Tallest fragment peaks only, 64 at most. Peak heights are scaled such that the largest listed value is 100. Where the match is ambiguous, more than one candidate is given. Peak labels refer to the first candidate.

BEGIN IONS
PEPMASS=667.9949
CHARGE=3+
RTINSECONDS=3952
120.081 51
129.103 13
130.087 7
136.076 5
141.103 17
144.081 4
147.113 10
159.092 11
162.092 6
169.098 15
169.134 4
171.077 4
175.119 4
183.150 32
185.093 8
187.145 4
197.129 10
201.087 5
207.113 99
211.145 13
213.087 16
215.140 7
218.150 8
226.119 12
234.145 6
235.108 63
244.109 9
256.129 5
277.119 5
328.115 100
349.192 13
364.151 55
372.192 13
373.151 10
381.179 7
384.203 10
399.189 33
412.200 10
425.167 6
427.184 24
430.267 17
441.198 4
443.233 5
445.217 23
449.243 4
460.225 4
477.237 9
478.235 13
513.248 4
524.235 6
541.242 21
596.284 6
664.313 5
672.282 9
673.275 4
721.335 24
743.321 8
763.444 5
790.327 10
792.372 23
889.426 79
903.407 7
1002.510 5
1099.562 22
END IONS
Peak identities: {"120.08": "imm(F)", "129.10": "y1-H2O", "130.09": "y1-NH3", "141.10": "int PA-CO", "147.11": "y1", "159.09": "imm(W)", "169.10": "int PA", "169.13": "int VP-CO", "183.15": "int IP-CO", "185.09": "int PD-CO", "197.13": "int VP", "207.11": "a2", "211.15": "int IP", "213.09": "int PD", "218.15": "y2", "226.12": "int PAG", "235.11": "b2", "244.11": "int GW", "277.12": "int FE", "328.12": "int PDD", "349.19": "y3", "364.15": "b3", "373.15": "int GWE", "412.20": "int PAGW", "427.18": "int PDDV", "441.20": "int IPDD", "445.22": "y8²⁺", "449.24": "a4", "460.23": "y4-H2O", "477.24": "b4", "478.24": "y4", "524.24": "int PDDVP", "541.24": "int PAGWE", "664.31": "y5", "672.28": "int PAGWEM", "721.34": "y6", "792.37": "y7", "889.43": "y8", "903.41": "b8", "1002.51": "y9", "1099.56": "y10"}
Peptide call: SFEIPDDVPLPAGWEMAK
How sure: confident, 99%
PTMs: none
Elemental formula: C92H136N20O28S
Monoisotopic mass: 2000.9554 Da
Intensity explained: 83%
Termini: one end was not made by the enzyme
Order not fixed by the main ion series: S1-F2, P5-V8

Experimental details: Biological source: Homo sapiens. Conditions of this sample: strain: HEK293T; material: cells; genotype: Flag-YAP with HA-TAK1 overexpression; extract: anti-Flag immunoprecipitate (YAP). Enzyme used for proteolysis: trypsin. Precursors were fragmented using HCD; instrument: LTQ Orbitrap Elite.